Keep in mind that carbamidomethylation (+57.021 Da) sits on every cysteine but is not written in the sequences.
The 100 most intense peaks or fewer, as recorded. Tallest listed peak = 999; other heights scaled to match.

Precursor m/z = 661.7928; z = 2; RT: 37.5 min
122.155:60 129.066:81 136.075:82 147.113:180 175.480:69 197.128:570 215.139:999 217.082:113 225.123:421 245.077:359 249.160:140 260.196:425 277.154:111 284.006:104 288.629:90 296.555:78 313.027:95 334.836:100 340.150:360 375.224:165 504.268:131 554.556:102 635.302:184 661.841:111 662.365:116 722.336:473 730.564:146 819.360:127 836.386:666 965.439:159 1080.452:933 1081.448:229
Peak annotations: {"147.11": "y1 +K", "260.20": "y2 +I", "375.22": "y3 +D", "504.27": "y4 +E", "635.30": "y5 +M", "722.34": "y6 +S", "836.39": "y7 +N", "965.44": "y8 +E", "1080.45": "y9 +D", "819.36": "y7-NH3", "225.12": "b2-H2O", "340.15": "b3-H2O", "215.14": "a2", "217.08": "internal-DE-CO", "245.08": "internal-DE", "1081.45": "y9 13C"}
Best match: EIDENSMEDIK
Estimated probability: 99%
Modified residues: none | Intensity explained: 74% | Bonds covered: 9 of 10 | Measured neutral mass: 1321.571 Da | Residues whose order the peaks leave open: E1-I2

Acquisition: Source organism: Homo sapiens. For these spectra the fragmentation method was HCD.